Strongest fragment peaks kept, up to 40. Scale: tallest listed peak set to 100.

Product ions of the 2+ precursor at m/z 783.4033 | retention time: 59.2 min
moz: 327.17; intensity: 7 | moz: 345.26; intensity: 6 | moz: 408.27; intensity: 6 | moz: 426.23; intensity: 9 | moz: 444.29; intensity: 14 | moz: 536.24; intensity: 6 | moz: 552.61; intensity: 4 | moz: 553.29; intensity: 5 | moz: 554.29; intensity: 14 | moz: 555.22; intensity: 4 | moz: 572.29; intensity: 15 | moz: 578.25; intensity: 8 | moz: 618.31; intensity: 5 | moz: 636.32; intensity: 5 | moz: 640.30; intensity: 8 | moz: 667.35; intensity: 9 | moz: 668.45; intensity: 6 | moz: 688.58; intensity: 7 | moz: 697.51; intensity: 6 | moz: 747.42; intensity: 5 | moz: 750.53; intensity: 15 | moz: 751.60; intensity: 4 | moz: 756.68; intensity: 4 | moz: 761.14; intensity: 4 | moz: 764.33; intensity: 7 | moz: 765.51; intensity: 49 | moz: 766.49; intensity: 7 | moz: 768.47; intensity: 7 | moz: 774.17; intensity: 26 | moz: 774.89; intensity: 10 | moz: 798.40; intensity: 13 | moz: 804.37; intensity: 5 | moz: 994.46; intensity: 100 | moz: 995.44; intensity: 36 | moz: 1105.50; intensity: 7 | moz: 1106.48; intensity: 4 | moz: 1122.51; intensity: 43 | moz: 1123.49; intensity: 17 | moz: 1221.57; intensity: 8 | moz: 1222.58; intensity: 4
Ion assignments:
* 578.25 = y_5
* 798.40 = y_7
* 994.46 = y_9
* 1122.51 = y_10
* 697.51 = y_13^2
* 345.26 = b_4
* 444.29 = b_5
* 572.29 = b_6
* 768.47 = b_8
* 1105.50 = y_10-NH3
* 327.17 = b_4-H2O
* 426.23 = b_5-H2O
* 554.29 = b_6-H2O
* 750.53 = b_8-H2O
* 774.17 = prec-H2O^2
* 751.60 = b_8-H2O+i
* 995.44 = y_9+i
* 1106.48 = y_10-NH3+i
* 1123.49 = y_10+i
Top candidate: ATTAVQPVGYTC(+57.02)GLK
Confidence: very strong, 99%
Formula: C68H112N18O22S | Calculated monoisotopic mass: 1564.7919 Da | Share of listed intensity explained: 67%

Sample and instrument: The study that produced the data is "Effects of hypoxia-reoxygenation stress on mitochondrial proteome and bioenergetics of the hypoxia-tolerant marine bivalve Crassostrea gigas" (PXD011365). Sampled organism(s): Magallana gigas. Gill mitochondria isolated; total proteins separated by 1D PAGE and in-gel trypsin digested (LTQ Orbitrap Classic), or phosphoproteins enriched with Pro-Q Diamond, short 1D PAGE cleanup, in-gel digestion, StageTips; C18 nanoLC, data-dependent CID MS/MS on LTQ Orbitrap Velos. Sample details: material: gill mitochondria; extract: phosphoprotein-enriched mitochondrial proteins. Digest: trypsin. Spectra were acquired by CID fragmentation. Expect fragment mass errors of up to 0.5 m/z.